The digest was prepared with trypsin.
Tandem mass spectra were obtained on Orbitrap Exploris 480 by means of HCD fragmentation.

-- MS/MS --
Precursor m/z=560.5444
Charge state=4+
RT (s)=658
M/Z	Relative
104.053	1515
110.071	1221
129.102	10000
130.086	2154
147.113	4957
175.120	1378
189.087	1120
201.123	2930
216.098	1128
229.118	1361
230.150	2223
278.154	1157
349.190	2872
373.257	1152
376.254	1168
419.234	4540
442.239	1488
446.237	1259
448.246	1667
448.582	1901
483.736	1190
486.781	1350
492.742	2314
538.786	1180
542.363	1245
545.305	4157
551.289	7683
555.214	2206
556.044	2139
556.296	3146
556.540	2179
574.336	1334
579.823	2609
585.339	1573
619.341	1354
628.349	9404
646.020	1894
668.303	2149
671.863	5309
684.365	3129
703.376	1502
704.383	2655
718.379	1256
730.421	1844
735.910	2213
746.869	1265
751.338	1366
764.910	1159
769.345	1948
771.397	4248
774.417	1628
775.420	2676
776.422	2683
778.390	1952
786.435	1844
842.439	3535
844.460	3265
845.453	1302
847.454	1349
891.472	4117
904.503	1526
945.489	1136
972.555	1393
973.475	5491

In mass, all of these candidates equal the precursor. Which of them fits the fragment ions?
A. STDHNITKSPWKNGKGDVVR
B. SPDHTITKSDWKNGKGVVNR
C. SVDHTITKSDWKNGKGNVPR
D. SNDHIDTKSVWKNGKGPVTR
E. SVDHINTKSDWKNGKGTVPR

Option A: STDHNITKSPWKNGKGDVVR.

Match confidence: 99%
Annotation: y1 = 175.120, y3 = 373.257, y5 = 545.305, y7 = 730.421, y8 = 844.460, y9 = 972.555, y9++ = 486.781, y10++ = 579.823, y11++ = 628.349, y11+++ = 419.234, y12++ = 671.863, y12+++ = 448.246, y13++ = 735.910, y14++ = 786.435, y17+++ = 646.020, y18+++ = 684.365, y19++++ = 538.786, b2 = 189.087, b5 = 555.214, b6 = 668.303, b7 = 769.345, b9++ = 492.742, y11-H2O++ = 619.341, b7-H2O = 751.338, b9-H2O++ = 483.736, b13-NH3++ = 746.869, p-H2O++++ = 556.044, int. TK = 230.150, imm. H = 110.071, y12+++ isotope = 448.582, p-H2O++++ isotope = 556.296